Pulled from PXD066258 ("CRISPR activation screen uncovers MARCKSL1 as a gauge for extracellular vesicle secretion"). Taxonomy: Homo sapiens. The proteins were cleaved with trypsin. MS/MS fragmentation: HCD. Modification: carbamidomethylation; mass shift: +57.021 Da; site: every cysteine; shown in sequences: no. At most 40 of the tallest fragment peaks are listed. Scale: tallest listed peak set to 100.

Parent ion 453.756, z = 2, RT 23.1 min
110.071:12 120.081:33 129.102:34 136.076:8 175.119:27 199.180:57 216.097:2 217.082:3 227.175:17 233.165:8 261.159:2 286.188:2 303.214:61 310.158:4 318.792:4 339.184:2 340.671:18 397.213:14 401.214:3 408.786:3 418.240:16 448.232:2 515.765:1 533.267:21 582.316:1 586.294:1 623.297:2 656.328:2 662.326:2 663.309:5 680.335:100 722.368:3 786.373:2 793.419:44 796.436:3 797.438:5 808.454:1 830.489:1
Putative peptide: ILFDDKR - 0.99
Modifications: none; Molecular formula: C41H67N11O12; Calculated monoisotopic mass: 905.4971 Da; Share of listed intensity explained: 82%; Cleavages seen: 6 of 6; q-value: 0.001; Precursor neutral mass: 905.497 Da; Residues whose order the peaks leave open: none
Peak labels:
imm(F) 120.081
y1 175.119
a2 199.180
b2 227.175
internal-LF-CO 233.165
internal-LF 261.159
y2-NH3 286.188
y2 303.214
y5++ 340.671
y6++ 397.213
y3-NH3 401.214
y3 418.240
y4 533.267
y5-H2O 662.326
y5-NH3 663.309
y5 680.335
y6 793.419